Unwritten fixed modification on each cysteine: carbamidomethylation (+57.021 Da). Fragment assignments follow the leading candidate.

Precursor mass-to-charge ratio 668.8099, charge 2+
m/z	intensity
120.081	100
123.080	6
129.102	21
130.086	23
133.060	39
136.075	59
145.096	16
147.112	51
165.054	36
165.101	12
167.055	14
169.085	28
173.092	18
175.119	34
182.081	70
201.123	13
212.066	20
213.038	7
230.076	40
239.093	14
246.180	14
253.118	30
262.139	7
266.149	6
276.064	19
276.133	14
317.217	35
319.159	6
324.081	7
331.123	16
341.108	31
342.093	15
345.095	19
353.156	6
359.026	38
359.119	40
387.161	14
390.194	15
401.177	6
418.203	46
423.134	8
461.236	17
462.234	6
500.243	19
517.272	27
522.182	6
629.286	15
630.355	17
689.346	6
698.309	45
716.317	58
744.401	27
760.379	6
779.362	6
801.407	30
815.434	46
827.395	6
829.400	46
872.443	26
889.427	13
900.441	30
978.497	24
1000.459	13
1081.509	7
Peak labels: 136.075 [imm Y], 418.203 [y4], 815.434 [y8], 230.076 [b2], 359.119 [b3], 175.119 [y1], 341.108 [b3-H2O], 744.401 [y7], 517.272 [y5], 978.497 [y9], 212.066 [b2-H2O], 500.243 [y5-NH3], 630.355 [y6], 331.123 [a3], 342.093 [b3-NH3], 522.182 [b4], 462.234 [internal YANL], 401.177 [y4-NH3]
Leading candidate: [+27.9949]-SNEYANLVGGER - uncertain; S[+27.9949]NEYANLVGGER - outside chance
Localization is not certain.
Measured neutral mass: 1335.605 Da

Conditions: The digest was prepared with trypsin. Precursors were fragmented using HCD; instrument: Q Exactive HF.